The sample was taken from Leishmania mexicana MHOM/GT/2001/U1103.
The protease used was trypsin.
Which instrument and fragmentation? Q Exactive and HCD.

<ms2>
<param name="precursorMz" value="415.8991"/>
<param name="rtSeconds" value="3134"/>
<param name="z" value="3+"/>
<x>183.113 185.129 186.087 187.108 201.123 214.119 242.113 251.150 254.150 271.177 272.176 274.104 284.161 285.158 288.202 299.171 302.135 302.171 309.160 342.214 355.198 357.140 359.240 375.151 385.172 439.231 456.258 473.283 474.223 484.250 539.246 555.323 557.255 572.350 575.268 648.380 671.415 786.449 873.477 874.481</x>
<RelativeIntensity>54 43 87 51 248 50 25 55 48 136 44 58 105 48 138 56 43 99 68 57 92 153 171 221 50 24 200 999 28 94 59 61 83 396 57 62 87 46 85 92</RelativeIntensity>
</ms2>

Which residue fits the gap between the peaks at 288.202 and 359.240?
The residue mass of alanine (A) is 71.037, which matches the gap of 71.038.

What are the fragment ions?
y2 +LR at 288.202 | y3 +A at 359.240 | y4 +N at 473.283 | y5 +V at 572.350 | y6 +V at 671.415 | y7 +D at 786.449 | y8 +S at 873.477 | b2 +TV at 201.123 | b3 +T at 302.171 | b6 +ASD at 575.268 | y2-NH3 at 271.177 | y3-NH3 at 342.214 | y4-NH3 at 456.258 | y5-NH3 at 555.323 | b2-H2O at 183.113 | b3-H2O at 284.161 | b4-H2O at 355.198 | b6-H2O at 557.255 | int. AL at 185.129 | int. NA at 186.087 | int. VN at 214.119 | int. ASD at 274.104 | int. VNA at 285.158 | int. NAL at 299.171 | int. SDV at 302.135 | int. TASD at 375.151 | y8 13C at 874.481

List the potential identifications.
TVTASDVVNALR 99%

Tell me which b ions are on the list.
b2, b3 and b6.